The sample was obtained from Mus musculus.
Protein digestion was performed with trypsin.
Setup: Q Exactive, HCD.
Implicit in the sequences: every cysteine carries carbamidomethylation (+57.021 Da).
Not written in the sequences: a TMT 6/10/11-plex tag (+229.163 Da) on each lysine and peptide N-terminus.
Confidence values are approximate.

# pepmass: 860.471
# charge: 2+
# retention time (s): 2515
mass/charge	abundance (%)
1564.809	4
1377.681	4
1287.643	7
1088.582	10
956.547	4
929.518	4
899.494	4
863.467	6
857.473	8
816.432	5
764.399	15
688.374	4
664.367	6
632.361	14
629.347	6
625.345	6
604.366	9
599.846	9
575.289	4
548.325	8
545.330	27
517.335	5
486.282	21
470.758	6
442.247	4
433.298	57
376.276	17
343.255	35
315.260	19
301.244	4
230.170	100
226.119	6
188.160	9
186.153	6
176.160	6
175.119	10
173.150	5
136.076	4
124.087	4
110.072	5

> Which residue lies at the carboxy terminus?
K (lysine).

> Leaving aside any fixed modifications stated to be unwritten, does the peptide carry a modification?
Yes, record oxidation on W2.

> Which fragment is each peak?
y1 at 376.276, y2 at 433.298, y3 at 548.325, y5 at 764.399, y6 at 863.467, y8 at 1088.582, y10 at 1377.681, b1 at 343.255, b2 at 545.330, b3 at 632.361, b5 at 857.473, b6 at 956.547, b9 at 1287.643, a1 at 315.260, a2 at 517.335, a3 at 604.366, int. PQ at 226.119, intact tag at 230.170

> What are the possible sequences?
LW[Oxidation]SPQVSEDGK
Match confidence: 90%